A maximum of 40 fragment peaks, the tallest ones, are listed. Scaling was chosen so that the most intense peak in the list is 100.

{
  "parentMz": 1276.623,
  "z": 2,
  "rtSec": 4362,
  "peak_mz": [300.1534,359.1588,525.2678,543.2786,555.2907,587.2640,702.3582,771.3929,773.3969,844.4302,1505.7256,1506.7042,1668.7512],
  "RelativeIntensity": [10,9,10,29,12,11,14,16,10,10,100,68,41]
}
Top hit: AITAGEIDIYPEYTGNAAFFFNK, strong
Theoretical neutral mass: 2551.2271 Da
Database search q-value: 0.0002
Protein match: ABC transporter, periplasmic substrate-binding protein, hypothetical (BruAb1_0220, Q57FF5)
Location: 69-91
Species: Brucella abortus
Observed mass: 2551.231 Da
Residues the ladder does not order: A1-E6, I7-D8, P11-N16, F20-K23
Fragment ions: 300.1534 [int. GEI], 525.2678 [b6-H2O], 543.2786 [b6], 555.2907 [y4], 702.3582 [y5], 771.3929 [b8], 773.3969 [y6], 844.4302 [y7], 1505.7256 [y13], 1668.7512 [y14]

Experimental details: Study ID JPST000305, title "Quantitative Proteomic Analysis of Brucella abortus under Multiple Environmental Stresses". Taxonomy: Brucella abortus. Sample conditions: strain: 104-M; material: cells. Protease used: trypsin. The peptides were measured on Q Exactive.